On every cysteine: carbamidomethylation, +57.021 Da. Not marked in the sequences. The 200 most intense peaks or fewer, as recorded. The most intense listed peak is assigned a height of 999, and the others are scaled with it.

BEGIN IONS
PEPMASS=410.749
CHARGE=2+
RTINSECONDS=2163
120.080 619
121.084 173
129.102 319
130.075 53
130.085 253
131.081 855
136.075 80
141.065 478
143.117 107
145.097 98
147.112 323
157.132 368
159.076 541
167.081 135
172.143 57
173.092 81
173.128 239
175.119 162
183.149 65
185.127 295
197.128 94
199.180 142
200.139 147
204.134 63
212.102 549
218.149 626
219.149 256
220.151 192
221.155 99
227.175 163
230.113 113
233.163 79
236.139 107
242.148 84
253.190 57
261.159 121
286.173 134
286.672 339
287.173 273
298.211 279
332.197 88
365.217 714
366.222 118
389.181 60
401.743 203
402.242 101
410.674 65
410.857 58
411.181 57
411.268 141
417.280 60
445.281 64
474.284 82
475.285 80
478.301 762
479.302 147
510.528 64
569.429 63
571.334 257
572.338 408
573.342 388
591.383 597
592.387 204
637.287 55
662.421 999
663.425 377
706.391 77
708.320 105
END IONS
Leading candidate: GTALLFAK 99%
PTMs: none | Monoisotopic mass: 819.4854 Da | Backbone bonds with an ion: 6 of 7 | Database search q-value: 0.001 | From protein: DeHydrogenases, Short chain (CELE_Y47G6A.21, Q9BL81) | Taxon: Caenorhabditis elegans | Measured neutral mass: 819.483 Da | Order not shown by the fragments: G1-T2
Peak identities: 662.42 [y6]; 131.08 [a2]; 478.30 [y4]; 365.22 [y3]; 218.15 [y2]; 120.08 [immonium F]; 591.38 [y5]; 212.10 [b3-H2O]; 159.08 [b2]; 141.07 [b2-H2O]; 663.43 [y6 M+1]; 157.13 [internal AL-CO]; 147.11 [y1]; 129.10 [y1-H2O]; 185.13 [internal AL]; 298.21 [internal ALL]; 130.09 [y1-NH3]; 592.39 [y5 M+1]; 401.74 [prec-H2O^2]; 121.08 [immonium F M+1]; 227.18 [internal LL]; 479.30 [y4 M+1]; 200.14 [y2-H2O]; 199.18 [internal LL-CO]; 286.17 [internal TAL]; 261.16 [internal LF]; 366.22 [y3 M+1]; 230.11 [b3]; 402.24 [prec-H2O^2 M+1]; 145.10 [internal TA-CO]; 332.20 [internal LFA]; 173.09 [internal TA]; 233.16 [internal LF-CO]; 445.28 [internal ALLF]

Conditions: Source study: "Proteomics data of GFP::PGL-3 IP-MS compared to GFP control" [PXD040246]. Sample: Caenorhabditis elegans. Recorded for this sample: material: embryos; treatment: heat stress (26 °C); extract: GFP-Trap immunoprecipitation. Cleaved with trypsin. Fragmentation by HCD; spectra measured on Orbitrap Exploris 480.